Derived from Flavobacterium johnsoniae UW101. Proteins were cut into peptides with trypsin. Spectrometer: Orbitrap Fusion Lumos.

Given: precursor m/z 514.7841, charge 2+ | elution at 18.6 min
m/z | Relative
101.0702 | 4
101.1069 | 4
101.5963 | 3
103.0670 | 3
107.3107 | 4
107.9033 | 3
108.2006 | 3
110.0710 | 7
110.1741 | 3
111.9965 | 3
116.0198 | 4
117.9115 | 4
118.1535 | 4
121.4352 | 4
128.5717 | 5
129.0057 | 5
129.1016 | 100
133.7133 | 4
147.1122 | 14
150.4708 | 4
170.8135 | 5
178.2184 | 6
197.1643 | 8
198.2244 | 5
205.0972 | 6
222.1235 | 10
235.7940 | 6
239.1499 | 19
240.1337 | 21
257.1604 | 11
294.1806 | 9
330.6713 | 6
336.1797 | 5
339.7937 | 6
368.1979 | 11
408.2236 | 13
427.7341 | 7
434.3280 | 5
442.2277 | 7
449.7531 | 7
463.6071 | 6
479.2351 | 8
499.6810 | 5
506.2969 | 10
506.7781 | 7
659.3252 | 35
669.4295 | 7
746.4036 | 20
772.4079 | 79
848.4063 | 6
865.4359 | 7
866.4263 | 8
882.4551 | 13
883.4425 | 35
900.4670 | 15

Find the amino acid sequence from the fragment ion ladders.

The neutral mass calculated from the precursor m/z 514.7841 and charge 2+ is 1027.554 Da.

Reading from the C-terminal end, the y series starts at water plus a proton (19.018):
y1 147.1122: +128.0944 = K
y2 294.1806: +147.0684 = F
y3 408.2236: +114.0430 = N
y(n) 659.3252: +251.1016 = a mass that would fit H + N
y(n) 772.4079: +113.0827 = L/I
y(n) 900.4670: +128.0591 = Q
Whole peptide (MH+) minus the last y ion: 128.09 = K

b ladder as read from the N-terminus, with a proton (1.007) as the base:
b2 257.1604: +256.1531 = a mass that would fit K + Q
b(n) 882.4551: +625.2947 = a stretch that the mass alone does not identify
Subtracting water and the last b ion from MH+: 128.10 = K

Putting the steps together: KQL[251.1016 Da]NFK. This is not a full sequence. Leu and Ile weigh the same, so both are written L.

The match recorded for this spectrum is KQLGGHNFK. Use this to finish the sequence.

GGH weighs 251.102, for the gap of 251.1016.
Its calculated mass is 1027.556 Da, and the precursor gives 1027.554.

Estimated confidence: 0.99
Peak labels: 147.1122 y1; 294.1806 y2; 408.2236 y3; 659.3252 y6; 772.4079 y7; 900.4670 y8; 257.1604 b2; 368.1979 b7(2+); 882.4551 b8; 129.1016 y1-H2O; 883.4425 y8-NH3; 442.2277 y8-NH3(2+); 239.1499 b2-H2O; 240.1337 b2-NH3; 865.4359 b8-NH3; 101.1069 a1; 101.0702 Q immonium; 110.0710 H immonium